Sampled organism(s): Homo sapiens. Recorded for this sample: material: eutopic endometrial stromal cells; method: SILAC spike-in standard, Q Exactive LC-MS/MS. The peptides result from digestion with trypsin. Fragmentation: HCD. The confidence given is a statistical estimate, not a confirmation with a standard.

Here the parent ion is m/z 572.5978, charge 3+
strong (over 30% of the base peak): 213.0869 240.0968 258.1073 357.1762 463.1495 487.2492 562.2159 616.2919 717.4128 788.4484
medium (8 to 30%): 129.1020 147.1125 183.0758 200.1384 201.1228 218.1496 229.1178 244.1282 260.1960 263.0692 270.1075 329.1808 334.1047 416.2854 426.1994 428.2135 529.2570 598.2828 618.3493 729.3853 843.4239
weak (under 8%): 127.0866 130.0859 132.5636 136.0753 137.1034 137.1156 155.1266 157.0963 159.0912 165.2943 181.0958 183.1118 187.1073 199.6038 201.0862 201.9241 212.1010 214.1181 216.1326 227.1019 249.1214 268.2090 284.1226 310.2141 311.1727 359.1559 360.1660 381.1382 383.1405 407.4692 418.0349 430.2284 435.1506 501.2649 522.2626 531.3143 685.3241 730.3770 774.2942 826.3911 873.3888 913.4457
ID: M(+15.99)DAEVPDVNIEGPDAK 0.99
Modified residues: oxidation on M1 | Molecular formula: C71H114N18O29S | Precursor mass error: -0.2 ppm | Matched intensity: 40% | Bond coverage: 12 of 15 | Species: Homo sapiens | Observed mass: 1714.772 Da | Residues the ladder does not order: M1-D2, N9-I10, P13-D14
Peak annotations: 147.1125 is y1, 218.1496 is y2, 430.2284 is y4, 487.2492 is y5, 244.1282 is y5²⁺, 616.2919 is y6, 843.4239 is y8, 529.2570 is y10²⁺, 263.0692 is b2, 334.1047 is b3, 463.1495 is b4, 562.2159 is b5, 774.2942 is b7, 129.1020 is y1-H2O, 130.0859 is y1-NH3, 200.1384 is y2-H2O, 201.1228 is y2-NH3, 598.2828 is y6-H2O, 826.3911 is y8-NH3, 270.1075 is b3-CH4SO, 435.1506 is a4, 284.1226 is EGP internal, 357.1762 is NIE internal, 426.1994 is PDVN internal